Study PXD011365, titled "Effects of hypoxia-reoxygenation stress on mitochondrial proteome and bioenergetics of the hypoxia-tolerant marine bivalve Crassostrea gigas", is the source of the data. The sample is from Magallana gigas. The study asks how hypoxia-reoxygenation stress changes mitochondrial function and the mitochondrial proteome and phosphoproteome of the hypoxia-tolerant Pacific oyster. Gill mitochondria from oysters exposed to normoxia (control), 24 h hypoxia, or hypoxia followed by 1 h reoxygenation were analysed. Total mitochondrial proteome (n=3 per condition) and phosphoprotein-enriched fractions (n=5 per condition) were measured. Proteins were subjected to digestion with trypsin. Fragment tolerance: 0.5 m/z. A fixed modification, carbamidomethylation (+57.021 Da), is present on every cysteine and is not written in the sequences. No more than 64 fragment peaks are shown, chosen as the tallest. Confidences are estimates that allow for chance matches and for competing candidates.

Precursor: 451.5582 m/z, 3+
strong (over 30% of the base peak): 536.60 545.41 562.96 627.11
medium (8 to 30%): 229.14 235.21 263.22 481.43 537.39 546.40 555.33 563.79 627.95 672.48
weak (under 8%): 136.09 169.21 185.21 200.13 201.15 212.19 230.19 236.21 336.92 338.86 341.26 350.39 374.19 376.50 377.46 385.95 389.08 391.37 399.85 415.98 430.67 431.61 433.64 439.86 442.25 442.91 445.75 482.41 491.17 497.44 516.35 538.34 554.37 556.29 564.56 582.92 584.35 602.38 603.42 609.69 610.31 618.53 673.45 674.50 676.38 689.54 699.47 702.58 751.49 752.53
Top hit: VEMNQPVVDGHK, probability 99%
Precursor mass error: -2.0 ppm
Matched intensity: 39%
Bond coverage: 6 of 11
Neutral mass: 1351.653 Da
Peak assignments: 201.15 is a2, 229.14 is b2, 350.39 is b6++, 376.50 is y7++, 399.85 is b7++, 497.44 is y9++, 555.33 is y5, 556.29 is y5 13C, 562.96 is y10++, 602.38 is b5, 603.42 is b5 13C, 627.11 is y11++, 699.47 is b6, 751.49 is y7, 752.53 is y7 13C